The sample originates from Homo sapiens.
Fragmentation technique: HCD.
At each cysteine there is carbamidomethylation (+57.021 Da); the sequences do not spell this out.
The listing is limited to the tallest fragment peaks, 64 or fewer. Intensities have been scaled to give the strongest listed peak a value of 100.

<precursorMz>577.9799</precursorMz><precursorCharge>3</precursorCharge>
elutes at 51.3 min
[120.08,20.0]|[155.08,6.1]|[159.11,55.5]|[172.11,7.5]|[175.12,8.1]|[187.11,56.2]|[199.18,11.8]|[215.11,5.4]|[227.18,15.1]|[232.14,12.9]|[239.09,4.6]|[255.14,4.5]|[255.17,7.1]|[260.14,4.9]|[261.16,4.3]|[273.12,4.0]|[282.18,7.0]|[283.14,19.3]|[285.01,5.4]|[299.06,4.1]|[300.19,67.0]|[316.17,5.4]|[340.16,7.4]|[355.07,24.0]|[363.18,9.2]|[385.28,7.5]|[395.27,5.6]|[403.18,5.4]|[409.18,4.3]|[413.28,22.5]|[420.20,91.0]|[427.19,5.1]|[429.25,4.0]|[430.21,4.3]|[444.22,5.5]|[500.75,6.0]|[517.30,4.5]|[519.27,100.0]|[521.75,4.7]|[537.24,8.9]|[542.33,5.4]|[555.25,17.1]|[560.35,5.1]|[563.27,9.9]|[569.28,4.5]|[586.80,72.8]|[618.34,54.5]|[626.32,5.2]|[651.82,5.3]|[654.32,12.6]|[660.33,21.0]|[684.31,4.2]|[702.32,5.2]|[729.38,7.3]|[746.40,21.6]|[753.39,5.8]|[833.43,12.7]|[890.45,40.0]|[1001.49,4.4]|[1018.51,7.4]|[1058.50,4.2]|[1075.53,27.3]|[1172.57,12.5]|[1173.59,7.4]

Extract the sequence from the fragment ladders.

Neutral precursor mass: 1730.918 Da, from m/z 577.9799 at charge 3+.

y ions read from the C-terminal end; the starting point is water plus a proton (19.018):
y1 175.12: +156.10 = R
y2 232.14: +57.02 = G
y3 363.18: +131.04 = M
y4 420.20: +57.02 = G
y5 519.27: +99.07 = V
y6 618.34: +99.07 = V
y7 746.40: +128.06 = Q
y8 833.43: +87.03 = S
y9 890.45: +57.02 = G
y10 1018.51: +128.06 = Q
y11 1075.53: +57.02 = G
y12 1172.57: +97.04 = P
Subtract the last y ion from the whole peptide (MH+): 559.36 = an unresolved gap

Stepping through the b ions from the N-terminus, beginning from a proton (1.007):
b2 187.11: +186.10 = a gap, perhaps S + V
b3 300.19: +113.08 = L/I
b4 413.28: +113.09 = L/I
b5 560.35: +147.07 = F

Reading, N- to C-terminus: [gap 186.10]LLFPGQGSQVVGMGR (unresolved stretches are given as masses). L = Leu or Ile.

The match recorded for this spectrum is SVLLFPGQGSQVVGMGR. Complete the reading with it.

186.10: SV, 186.100 by calculation
Whole peptide: calculated 1730.914 Da, measured 1730.918.

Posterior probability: 99%
Labelled peaks: 120.08 imm(F); 155.08 int. PG; 159.11 a2; 175.12 y1; 187.11 b2; 199.18 int. LL-CO; 215.11 y2-NH3; 227.18 int. LL; 232.14 y2; 260.14 y5++; 261.16 int. LF; 273.12 int. QGS; 282.18 b3-H2O; 283.14 int. PGQ; 300.19 b3; 340.16 int. PGQG; 363.18 y3; 385.28 a4; 395.27 b4-H2O; 403.18 y4-NH3; 413.28 b4; 420.20 y4; 427.19 int. PGQGS; 430.21 int. FPGQ; 500.75 y10-H2O++; 519.27 y5; 542.33 b5-H2O; 555.25 int. PGQGSQ; 560.35 b5; 586.80 y12++; 618.34 y6; 660.33 y13++; 729.38 y7-NH3; 746.40 y7; 833.43 y8; 890.45 y9; 1001.49 y10-NH3; 1018.51 y10; 1058.50 y11-NH3; 1075.53 y11; 1172.57 y12